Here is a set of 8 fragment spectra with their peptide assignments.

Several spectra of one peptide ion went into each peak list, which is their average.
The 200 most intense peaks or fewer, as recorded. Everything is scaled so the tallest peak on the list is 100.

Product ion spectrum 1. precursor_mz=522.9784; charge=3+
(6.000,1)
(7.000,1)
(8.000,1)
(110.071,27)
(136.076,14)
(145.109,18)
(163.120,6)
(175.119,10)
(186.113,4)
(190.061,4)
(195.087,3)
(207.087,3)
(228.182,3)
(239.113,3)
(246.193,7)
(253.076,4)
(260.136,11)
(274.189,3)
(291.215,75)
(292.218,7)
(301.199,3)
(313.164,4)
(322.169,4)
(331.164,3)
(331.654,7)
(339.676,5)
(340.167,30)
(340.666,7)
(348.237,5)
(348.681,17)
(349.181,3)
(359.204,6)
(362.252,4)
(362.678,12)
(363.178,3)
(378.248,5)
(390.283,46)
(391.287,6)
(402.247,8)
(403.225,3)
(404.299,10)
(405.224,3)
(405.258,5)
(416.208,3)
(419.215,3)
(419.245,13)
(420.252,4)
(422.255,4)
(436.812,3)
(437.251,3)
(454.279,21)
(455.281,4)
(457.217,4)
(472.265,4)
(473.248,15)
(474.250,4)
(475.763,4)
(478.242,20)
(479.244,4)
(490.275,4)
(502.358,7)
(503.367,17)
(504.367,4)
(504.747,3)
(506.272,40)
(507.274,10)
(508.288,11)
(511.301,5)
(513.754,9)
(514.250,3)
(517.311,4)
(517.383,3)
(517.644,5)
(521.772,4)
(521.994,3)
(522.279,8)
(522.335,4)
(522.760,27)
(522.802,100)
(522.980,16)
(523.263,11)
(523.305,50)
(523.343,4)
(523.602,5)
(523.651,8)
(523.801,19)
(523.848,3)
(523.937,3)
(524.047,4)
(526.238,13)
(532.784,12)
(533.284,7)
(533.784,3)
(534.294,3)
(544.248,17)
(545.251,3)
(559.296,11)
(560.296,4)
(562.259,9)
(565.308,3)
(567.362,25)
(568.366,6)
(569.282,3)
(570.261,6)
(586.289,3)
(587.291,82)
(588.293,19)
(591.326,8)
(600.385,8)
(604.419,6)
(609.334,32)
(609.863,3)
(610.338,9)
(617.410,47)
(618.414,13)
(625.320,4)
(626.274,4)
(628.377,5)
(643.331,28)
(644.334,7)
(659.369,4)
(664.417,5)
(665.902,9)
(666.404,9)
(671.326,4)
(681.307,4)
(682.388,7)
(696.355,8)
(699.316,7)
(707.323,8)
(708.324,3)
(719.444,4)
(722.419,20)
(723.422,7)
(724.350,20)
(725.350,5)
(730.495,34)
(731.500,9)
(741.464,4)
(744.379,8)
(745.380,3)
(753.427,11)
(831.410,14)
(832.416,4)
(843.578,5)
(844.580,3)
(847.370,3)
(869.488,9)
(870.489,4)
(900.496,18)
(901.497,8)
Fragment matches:
110.071,H immonium
145.109,whole tag
260.136,b1
274.189,y1-17
291.215,y1
292.218,y1 isotope
359.204,b2
362.678,b5(2+)
363.178,b5(2+) isotope
390.283,y2
391.287,y2 isotope
473.248,b3
474.250,b3 isotope
475.763,b7(2+)
479.244,internal-NNHL
503.367,y3
504.367,y3 isotope
522.980,precursor(3+)
532.784,b8(2+)
533.284,b8(2+) isotope
533.784,b8(2+) 2nd isotope
534.294,b8(2+) 3rd isotope
559.296,a4
560.296,a4 isotope
569.282,b4-18
570.261,b4-17
587.291,b4
588.293,b4 isotope
600.385,y4-17
617.410,y4
618.414,y4 isotope
696.355,a5
707.323,b5-17
708.324,b5-17 isotope
724.350,b5
725.350,b5 isotope
730.495,y5
731.500,y5 isotope
843.578,y6
844.580,y6 isotope
Ranked matches:
1. [+144.1021]-DVNNHLINIVK[+144.1021], 0.99

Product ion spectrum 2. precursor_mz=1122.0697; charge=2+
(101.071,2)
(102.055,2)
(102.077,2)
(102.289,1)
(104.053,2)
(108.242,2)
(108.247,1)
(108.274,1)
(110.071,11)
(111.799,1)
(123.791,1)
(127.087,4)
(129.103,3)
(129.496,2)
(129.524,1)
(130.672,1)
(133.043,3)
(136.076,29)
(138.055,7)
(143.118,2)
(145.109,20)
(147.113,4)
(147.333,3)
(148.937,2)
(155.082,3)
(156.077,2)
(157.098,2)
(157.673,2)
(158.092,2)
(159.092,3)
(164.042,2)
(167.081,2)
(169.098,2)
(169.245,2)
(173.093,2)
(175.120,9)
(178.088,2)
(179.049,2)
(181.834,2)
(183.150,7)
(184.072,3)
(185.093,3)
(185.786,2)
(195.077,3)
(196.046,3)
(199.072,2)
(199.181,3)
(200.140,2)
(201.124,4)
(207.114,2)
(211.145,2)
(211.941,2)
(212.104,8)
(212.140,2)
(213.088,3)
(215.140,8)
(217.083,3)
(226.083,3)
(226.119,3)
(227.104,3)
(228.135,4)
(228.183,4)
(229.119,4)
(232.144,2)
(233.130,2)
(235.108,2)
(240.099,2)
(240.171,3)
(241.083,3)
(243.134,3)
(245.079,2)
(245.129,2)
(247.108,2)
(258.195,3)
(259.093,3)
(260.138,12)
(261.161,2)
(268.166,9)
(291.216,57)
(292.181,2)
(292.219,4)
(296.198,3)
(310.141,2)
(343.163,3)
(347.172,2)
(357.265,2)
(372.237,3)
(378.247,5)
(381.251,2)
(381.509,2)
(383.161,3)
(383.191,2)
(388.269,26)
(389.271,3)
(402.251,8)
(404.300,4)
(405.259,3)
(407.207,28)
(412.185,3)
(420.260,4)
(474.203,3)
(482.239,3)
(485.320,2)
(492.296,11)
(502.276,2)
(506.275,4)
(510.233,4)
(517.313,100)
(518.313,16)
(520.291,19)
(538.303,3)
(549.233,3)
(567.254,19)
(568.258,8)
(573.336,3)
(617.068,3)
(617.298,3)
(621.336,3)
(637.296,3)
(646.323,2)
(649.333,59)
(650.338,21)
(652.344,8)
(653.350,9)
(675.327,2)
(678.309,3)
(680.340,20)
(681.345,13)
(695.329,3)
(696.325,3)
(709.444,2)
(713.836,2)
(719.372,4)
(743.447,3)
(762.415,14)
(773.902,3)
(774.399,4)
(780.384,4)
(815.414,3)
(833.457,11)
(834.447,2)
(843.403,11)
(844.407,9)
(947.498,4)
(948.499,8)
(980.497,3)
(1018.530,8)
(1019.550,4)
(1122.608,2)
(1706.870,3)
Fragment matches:
102.055,E immonium
136.076,Y immonium
145.109,whole tag
185.093,internal-DP-28
201.124,internal-LS
207.114,internal-AY-28
213.088,internal-DP
215.140,internal-TL
227.104,internal-PE
232.144,a1
235.108,internal-AY
243.134,internal-IE
260.138,b1
261.161,internal-FI
291.216,y1
292.219,y1 isotope
402.251,y2-18
407.207,b2
420.260,y2
492.296,a3
502.276,b3-18
517.313,y3
518.313,y3 isotope
520.291,b3
621.336,a4
649.333,b4
650.338,b4 isotope
719.372,y5
762.415,b5
833.457,b6
834.447,b6 isotope
947.498,b7
1018.530,b8
1019.550,b8 isotope
Ranked matches:
1. [+144.1021]-DFIEIANAYETLSDPEK[+144.1021], 0.99

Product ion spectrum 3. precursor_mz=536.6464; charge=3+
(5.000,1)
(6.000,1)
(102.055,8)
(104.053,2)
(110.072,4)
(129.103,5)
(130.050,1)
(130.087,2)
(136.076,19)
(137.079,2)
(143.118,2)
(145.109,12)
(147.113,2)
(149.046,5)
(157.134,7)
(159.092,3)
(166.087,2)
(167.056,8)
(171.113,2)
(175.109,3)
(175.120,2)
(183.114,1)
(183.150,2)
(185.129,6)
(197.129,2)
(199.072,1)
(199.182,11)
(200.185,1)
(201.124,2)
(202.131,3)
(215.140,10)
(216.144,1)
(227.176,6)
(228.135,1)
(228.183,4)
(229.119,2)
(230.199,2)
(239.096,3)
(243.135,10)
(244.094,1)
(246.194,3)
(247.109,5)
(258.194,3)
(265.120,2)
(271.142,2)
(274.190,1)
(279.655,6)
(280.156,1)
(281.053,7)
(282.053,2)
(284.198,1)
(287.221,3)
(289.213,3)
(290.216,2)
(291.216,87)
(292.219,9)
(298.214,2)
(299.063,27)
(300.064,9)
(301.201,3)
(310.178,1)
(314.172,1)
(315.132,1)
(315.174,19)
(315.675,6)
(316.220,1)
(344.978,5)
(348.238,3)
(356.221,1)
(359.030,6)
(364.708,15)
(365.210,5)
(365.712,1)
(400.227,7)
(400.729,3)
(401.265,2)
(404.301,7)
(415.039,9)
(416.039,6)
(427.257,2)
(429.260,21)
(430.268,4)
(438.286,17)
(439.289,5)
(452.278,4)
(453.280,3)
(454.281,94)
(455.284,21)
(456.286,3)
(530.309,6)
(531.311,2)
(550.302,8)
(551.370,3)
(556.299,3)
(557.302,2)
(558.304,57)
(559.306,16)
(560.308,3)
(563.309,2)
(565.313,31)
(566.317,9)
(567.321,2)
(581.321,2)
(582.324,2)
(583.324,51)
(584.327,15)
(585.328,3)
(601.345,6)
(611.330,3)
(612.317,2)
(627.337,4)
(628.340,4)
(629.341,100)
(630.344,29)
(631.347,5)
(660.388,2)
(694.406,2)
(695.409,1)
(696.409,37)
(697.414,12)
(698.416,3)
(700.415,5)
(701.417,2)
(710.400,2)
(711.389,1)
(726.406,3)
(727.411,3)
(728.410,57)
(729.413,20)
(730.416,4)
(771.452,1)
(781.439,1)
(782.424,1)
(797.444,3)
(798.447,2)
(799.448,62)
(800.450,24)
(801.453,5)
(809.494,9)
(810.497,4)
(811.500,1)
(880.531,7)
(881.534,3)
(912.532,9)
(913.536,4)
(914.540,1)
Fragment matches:
102.055,E immonium
136.076,Y immonium
137.079,Y immonium isotope
143.118,internal-AV-28
145.109,whole tag
157.134,internal-AL-28
171.113,internal-AV
185.129,internal-AL
199.182,internal-LL-28
200.185,internal-LL-28 isotope
202.131,b1
215.140,internal-LE-28
216.144,internal-LE-28 isotope
227.176,internal-LL
228.135,internal-LN
243.135,internal-LE
244.094,internal-NE
274.190,y1-17
284.198,internal-VAL
287.221,a2
291.216,y1
292.219,y1 isotope
298.214,internal-ALL
315.132,internal-NEA
356.221,internal-LLE
401.265,a3
427.257,internal-ALLE
429.260,b3
430.268,b3 isotope
454.281,y2
455.284,y2 isotope
456.286,y2 2nd isotope
530.309,a4
531.311,a4 isotope
558.304,b4
559.306,b4 isotope
560.308,b4 2nd isotope
565.313,y3-18
566.317,y3-18 isotope
567.321,y3-18 2nd isotope
583.324,y3
584.327,y3 isotope
585.328,y3 2nd isotope
601.345,a5
611.330,b5-18
612.317,b5-17
629.341,b5
630.344,b5 isotope
631.347,b5 2nd isotope
696.409,y4
697.414,y4 isotope
698.416,y4 2nd isotope
700.415,a6
701.417,a6 isotope
710.400,b6-18
711.389,b6-17
728.410,b6
729.413,b6 isotope
730.416,b6 2nd isotope
771.452,a7
781.439,b7-18
782.424,b7-17
799.448,b7
800.450,b7 isotope
801.453,b7 2nd isotope
809.494,y5
810.497,y5 isotope
811.500,y5 2nd isotope
880.531,y6
881.534,y6 isotope
912.532,b8
913.536,b8 isotope
914.540,b8 2nd isotope
Ranked matches:
1. [+144.1021]-GLNEAVALLEYK[+144.1021], 0.99

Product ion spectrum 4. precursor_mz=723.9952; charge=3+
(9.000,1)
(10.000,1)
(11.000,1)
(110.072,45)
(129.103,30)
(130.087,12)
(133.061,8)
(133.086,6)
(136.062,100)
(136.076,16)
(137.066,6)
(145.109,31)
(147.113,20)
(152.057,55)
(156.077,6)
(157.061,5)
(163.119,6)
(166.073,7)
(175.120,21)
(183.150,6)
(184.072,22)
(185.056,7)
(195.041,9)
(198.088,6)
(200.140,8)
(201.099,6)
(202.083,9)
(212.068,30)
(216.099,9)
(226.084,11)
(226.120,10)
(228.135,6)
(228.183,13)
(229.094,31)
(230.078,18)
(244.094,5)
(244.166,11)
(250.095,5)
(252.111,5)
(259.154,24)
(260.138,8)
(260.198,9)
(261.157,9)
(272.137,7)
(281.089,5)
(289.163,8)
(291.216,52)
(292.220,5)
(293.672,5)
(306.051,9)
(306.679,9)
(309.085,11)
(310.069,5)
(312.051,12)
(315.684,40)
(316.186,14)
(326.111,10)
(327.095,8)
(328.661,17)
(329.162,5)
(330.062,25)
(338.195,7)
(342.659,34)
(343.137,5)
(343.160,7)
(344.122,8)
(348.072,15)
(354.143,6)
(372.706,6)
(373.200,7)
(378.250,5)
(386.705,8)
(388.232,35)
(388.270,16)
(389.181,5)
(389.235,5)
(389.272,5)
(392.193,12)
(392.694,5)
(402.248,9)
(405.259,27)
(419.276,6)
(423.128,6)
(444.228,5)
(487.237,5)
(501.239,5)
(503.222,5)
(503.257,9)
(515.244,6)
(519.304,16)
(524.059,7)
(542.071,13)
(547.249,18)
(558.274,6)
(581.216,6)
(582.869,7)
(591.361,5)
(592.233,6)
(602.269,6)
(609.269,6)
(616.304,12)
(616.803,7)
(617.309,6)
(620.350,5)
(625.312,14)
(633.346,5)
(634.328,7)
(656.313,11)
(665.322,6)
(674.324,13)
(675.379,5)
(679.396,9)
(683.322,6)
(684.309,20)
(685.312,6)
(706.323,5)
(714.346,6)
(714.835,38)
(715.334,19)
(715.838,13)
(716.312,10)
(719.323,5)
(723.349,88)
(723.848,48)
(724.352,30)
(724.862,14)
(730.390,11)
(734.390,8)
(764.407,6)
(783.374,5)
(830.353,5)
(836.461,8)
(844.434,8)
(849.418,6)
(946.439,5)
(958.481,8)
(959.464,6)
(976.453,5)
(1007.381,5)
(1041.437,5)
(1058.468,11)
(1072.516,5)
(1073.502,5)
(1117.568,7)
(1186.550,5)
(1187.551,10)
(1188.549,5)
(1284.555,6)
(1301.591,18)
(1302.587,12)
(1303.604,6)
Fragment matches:
110.072,H immonium
136.076,Y immonium
145.109,whole tag
291.216,y1
292.220,y1 isotope
342.659,b5(2+)
343.160,b5(2+) isotope
344.122,internal-NND
388.232,y2-17
389.181,b2
389.235,y2-17 isotope
392.193,b6(2+)
392.694,b6(2+) isotope
405.259,y2
519.304,y3
547.249,b4
620.350,y4
656.313,a5
684.309,b5
685.312,b5 isotope
734.390,y5
783.374,b6
849.418,y6
946.439,b7
Ranked matches:
1. [+144.1021]-EDTGHVYM[+15.9949]NNDNTNNK[+144.1021], 0.99

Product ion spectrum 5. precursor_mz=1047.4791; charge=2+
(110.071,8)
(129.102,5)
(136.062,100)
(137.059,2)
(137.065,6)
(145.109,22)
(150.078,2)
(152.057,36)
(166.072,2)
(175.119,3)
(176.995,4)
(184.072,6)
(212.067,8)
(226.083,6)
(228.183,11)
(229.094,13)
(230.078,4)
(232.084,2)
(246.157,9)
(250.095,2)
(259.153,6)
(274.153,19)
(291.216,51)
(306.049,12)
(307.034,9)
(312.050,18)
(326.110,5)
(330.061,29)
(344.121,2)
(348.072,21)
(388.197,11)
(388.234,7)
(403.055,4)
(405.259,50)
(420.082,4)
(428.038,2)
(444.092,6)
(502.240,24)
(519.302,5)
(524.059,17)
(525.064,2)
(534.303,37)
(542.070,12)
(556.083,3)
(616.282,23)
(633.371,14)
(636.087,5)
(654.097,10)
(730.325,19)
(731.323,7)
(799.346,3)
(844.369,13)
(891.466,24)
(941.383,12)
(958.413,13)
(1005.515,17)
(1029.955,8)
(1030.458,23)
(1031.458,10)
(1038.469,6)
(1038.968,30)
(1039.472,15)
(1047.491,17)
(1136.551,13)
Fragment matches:
145.109,whole tag
229.094,internal-NN
246.157,a1
274.153,b1
291.216,y1
388.197,b2
388.234,y2-17
405.259,y2
502.240,b3
534.303,y3
616.282,b4
633.371,y4
730.325,b5
731.323,b5 isotope
844.369,b6
891.466,y7
941.383,b7-17
958.413,b7
1005.515,y8
1038.469,precursor-18(2+)
1038.968,precursor-17(2+)
1039.472,precursor-17(2+) isotope
1047.491,precursor(2+)
1136.551,y9
Ranked matches:
1. [+144.1021]-ENNNNNNMNSGNVENK[+144.1021], 0.99

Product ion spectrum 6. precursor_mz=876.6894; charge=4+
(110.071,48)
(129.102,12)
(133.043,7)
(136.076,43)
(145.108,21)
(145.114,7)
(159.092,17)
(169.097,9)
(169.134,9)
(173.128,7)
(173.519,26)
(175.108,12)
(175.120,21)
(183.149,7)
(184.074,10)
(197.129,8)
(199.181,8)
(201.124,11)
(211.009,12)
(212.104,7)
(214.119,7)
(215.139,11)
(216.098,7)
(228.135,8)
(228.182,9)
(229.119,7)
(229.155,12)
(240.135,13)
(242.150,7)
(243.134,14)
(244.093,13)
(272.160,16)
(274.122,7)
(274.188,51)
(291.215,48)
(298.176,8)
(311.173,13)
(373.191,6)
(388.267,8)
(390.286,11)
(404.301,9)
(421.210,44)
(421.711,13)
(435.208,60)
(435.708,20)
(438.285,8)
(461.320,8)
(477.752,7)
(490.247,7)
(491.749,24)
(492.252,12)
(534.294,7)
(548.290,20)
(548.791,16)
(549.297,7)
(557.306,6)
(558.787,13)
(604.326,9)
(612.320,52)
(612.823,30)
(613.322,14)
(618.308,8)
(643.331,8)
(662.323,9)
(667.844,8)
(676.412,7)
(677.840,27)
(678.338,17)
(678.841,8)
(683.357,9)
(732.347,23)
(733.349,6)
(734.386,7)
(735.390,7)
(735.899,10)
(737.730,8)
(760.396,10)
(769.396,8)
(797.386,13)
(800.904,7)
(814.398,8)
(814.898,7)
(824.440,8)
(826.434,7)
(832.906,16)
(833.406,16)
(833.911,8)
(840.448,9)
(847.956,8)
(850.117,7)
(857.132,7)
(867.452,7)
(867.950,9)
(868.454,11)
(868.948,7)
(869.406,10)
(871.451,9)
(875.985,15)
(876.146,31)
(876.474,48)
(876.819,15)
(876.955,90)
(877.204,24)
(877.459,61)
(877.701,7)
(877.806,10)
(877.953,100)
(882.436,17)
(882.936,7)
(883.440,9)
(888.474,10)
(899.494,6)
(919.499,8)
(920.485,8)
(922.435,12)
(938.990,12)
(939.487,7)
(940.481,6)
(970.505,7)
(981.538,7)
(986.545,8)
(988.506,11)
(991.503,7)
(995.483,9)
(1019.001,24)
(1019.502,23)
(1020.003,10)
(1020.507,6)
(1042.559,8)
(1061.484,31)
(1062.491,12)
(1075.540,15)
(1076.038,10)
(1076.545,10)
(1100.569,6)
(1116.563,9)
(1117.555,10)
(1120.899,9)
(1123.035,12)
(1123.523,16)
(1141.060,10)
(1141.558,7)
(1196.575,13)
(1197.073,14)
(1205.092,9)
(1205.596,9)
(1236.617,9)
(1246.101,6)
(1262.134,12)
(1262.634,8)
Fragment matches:
110.071,H immonium
133.043,C(cam) immonium
145.108,whole tag
175.120,y1
274.188,y2
373.191,internal-LQM
435.208,b6(2+)
435.708,b6(2+) isotope
490.247,b3
491.749,b7(2+)
492.252,b7(2+) isotope
548.290,b8(2+)
548.791,b8(2+) isotope
549.297,b8(2+) 2nd isotope
604.326,internal-AMEK[+144.1021]
612.320,b9(2+)
612.823,b9(2+) isotope
613.322,b9(2+) 2nd isotope
618.308,b4
677.840,b10(2+)
678.338,b10(2+) isotope
678.841,b10(2+) 2nd isotope
732.347,b5
733.349,b5 isotope
734.386,b11(2+)
797.386,y13(2+)
814.398,b12(2+)
814.898,b12(2+) isotope
832.906,y14(2+)
833.406,y14(2+) isotope
833.911,y14(2+) 2nd isotope
869.406,b6
882.436,y15(2+)
882.936,y15(2+) isotope
883.440,y15(2+) 2nd isotope
920.485,b14(2+)
938.990,y16(2+)
939.487,y16(2+) isotope
1019.001,y17(2+)
1019.502,y17(2+) isotope
1020.003,y17(2+) 2nd isotope
1020.507,y17(2+) 3rd isotope
1061.484,y10
1062.491,y10 isotope
1075.540,y18(2+)
1076.038,y18(2+) isotope
1076.545,y18(2+) 2nd isotope
1141.060,y19(2+)
1141.558,y19(2+) isotope
1196.575,y20-17(2+)
1197.073,y20-17(2+) isotope
1205.092,y20(2+)
1205.596,y20(2+) isotope
1262.134,b19-17(2+)
1262.634,b19-17(2+) isotope
Ranked matches:
1. [+144.1021]-DVMQNHLLQMLC[+57.0215]LVAMEK[+144.1021]PASTNSDDVR, 0.99

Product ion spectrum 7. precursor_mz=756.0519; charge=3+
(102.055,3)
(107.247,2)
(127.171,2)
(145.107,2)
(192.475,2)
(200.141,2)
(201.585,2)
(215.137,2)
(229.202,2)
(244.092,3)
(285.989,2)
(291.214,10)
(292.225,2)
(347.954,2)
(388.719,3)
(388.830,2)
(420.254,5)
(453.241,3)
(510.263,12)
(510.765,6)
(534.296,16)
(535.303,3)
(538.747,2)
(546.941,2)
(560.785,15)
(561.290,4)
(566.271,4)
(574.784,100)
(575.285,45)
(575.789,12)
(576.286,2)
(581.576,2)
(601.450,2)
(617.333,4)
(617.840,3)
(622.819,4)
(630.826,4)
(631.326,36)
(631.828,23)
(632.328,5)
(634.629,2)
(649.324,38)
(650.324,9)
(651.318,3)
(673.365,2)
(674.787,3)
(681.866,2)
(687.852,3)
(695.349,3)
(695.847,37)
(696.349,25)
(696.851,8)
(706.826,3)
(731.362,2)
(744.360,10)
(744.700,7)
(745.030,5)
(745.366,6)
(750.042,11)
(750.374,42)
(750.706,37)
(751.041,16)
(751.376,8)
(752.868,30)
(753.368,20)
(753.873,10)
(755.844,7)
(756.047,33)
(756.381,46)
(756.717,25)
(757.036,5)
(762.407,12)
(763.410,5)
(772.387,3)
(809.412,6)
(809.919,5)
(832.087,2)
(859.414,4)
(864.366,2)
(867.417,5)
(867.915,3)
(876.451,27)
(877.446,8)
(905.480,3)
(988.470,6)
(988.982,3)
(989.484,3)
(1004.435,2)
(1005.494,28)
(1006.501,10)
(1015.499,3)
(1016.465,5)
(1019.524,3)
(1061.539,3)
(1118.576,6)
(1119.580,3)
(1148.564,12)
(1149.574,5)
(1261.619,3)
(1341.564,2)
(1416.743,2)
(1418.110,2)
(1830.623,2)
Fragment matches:
102.055,E immonium
145.107,whole tag
244.092,internal-EN
291.214,y1
388.719,b4(2+)
420.254,y2
453.241,b5(2+)
510.263,b6(2+)
510.765,b6(2+) isotope
534.296,y3
535.303,y3 isotope
566.271,b7-17(2+)
574.784,b7(2+)
575.285,b7(2+) isotope
575.789,b7(2+) 2nd isotope
576.286,b7(2+) 3rd isotope
622.819,b8-17(2+)
631.326,b8(2+)
631.828,b8(2+) isotope
632.328,internal-K[+144.1021]TEE
649.324,y4
650.324,y4 isotope
651.318,y4 2nd isotope
695.847,b9(2+)
696.349,b9(2+) isotope
696.851,b9(2+) 2nd isotope
744.360,b10-17(2+)
750.042,precursor-18(3+)
750.374,precursor-17(3+)
750.706,precursor-17(3+) isotope
751.041,precursor-17(3+) 2nd isotope
751.376,precursor-17(3+) 3rd isotope
752.868,b10(2+)
753.368,b10(2+) isotope
753.873,b10(2+) 2nd isotope
756.047,precursor(3+)
756.381,precursor(3+) isotope
756.717,precursor(3+) 2nd isotope
762.407,y5
763.410,y5 isotope
809.412,b11(2+)
809.919,b11(2+) isotope
859.414,y6-17
876.451,y6
877.446,y6 isotope
905.480,b5
988.470,b14(2+)
988.982,b14(2+) isotope
989.484,b14(2+) 2nd isotope
1005.494,y7
1006.501,y7 isotope
1019.524,b6
1118.576,y8
1119.580,y8 isotope
1148.564,b7
1149.574,b7 isotope
Ranked matches:
1. [+144.1021]-EK[+144.1021]TEENEIENIDNEK[+144.1021], 0.98

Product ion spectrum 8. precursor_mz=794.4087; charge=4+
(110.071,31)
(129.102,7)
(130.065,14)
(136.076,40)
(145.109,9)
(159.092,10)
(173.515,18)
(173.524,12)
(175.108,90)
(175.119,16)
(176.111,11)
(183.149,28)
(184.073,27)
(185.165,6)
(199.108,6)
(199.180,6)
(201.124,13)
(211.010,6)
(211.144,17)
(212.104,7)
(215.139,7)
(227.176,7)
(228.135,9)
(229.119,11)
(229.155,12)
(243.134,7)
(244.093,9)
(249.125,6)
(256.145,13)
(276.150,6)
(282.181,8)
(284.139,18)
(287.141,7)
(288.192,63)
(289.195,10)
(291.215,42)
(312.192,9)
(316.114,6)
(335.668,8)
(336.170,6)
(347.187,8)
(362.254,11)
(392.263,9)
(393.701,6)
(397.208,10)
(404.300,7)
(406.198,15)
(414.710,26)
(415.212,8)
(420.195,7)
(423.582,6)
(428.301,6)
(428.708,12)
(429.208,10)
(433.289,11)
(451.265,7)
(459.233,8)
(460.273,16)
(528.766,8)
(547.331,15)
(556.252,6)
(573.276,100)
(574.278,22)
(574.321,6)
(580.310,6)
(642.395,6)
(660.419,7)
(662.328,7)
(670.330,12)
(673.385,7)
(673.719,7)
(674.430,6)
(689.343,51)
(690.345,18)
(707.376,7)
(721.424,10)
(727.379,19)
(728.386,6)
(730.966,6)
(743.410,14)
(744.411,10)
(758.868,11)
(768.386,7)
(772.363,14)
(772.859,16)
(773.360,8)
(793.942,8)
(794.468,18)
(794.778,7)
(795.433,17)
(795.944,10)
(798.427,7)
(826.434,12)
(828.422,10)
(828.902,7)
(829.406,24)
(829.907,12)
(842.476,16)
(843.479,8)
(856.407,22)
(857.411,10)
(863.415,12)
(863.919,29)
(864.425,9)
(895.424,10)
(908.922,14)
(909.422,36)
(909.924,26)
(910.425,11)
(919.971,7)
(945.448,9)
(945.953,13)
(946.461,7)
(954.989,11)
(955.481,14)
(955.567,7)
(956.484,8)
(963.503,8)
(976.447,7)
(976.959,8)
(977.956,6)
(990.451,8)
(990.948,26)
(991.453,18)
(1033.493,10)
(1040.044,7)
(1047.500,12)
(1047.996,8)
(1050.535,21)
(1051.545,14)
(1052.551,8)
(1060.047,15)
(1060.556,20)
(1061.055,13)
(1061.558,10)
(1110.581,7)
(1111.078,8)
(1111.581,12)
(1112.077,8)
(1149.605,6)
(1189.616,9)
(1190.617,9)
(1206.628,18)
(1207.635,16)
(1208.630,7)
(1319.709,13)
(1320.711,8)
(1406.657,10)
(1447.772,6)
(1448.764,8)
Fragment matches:
110.071,H immonium
136.076,Y immonium
145.109,whole tag
159.092,W immonium
175.119,y1
282.181,internal-PIA
312.192,internal-TPI
397.208,internal-PIAD
406.198,internal-EYI
451.265,y3
459.233,b3
556.252,b4-17
573.276,b4
574.278,b4 isotope
580.310,y4
670.330,b5
727.379,y5
728.386,y5 isotope
826.434,y6
828.422,a6
856.407,b6
857.411,b6 isotope
954.989,y16(2+)
955.481,y16(2+) isotope
963.503,y7
1050.535,y8
1051.545,y8 isotope
1052.551,y8 2nd isotope
1060.047,y18(2+)
1060.556,y18(2+) isotope
1061.055,y18(2+) 2nd isotope
1061.558,y18(2+) 3rd isotope
1110.581,y19(2+)
1111.078,y19(2+) isotope
1111.581,y19(2+) 2nd isotope
1112.077,y19(2+) 3rd isotope
1149.605,y9
1189.616,y10-17
1190.617,y10-17 isotope
1206.628,y10
1207.635,y10 isotope
1208.630,y10 2nd isotope
1319.709,y11
1320.711,y11 isotope
1447.772,y12
1448.764,y12 isotope
Ranked matches:
1. [+144.1021]-AENNPWVTPIADQFQLGVSHVFEYIR, 0.99

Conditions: Organism of origin: Plasmodium falciparum. The spectra were recorded with HCD fragmentation.